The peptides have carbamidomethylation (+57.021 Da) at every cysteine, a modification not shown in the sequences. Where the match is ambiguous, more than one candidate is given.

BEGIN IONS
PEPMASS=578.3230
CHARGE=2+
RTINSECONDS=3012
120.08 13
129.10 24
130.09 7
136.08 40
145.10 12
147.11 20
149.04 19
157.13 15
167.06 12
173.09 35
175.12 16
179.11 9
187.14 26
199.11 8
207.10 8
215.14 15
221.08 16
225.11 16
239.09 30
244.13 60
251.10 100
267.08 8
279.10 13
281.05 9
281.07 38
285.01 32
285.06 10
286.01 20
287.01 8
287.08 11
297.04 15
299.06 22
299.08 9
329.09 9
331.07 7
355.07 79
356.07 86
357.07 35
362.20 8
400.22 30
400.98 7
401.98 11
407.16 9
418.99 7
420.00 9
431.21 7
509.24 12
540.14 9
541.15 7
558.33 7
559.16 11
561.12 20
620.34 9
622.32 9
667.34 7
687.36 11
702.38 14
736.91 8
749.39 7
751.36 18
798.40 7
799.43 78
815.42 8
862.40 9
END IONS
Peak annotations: y1 +R (175.12), y6 (702.38), y7 +P (799.43), y7(2+) (400.22), b2 +TA (173.09), b3 +A (244.13), b8-18 (749.39), a2 (145.10), internal ESLT (431.21)
Possible identities:
1. TAAIPPESLTR [very high]
Elemental formula: C50H86N14O17
Monoisotopic mass: 1154.6295 Da
Matched intensity: 21%
Backbone bonds with an ion: 5 of 10
Organism: Homo sapiens
Measured neutral mass: 1154.631 Da
Termini: one end was not made by the enzyme

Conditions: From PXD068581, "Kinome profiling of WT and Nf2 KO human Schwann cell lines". The biological material was derived from Homo sapiens. Recorded for this sample: strain: hTERT ipn02.3 2lambda Schwann cell line; material: cultured Schwann cells; genotype: NF2 knockout; clone: NF2 knockout clone 3; medium: DMEM with 10% fetal bovine serum; extract: multiplexed kinase inhibitor bead (MIB) enrichment. Enzyme used for proteolysis: trypsin. Setup: Q Exactive HF, HCD.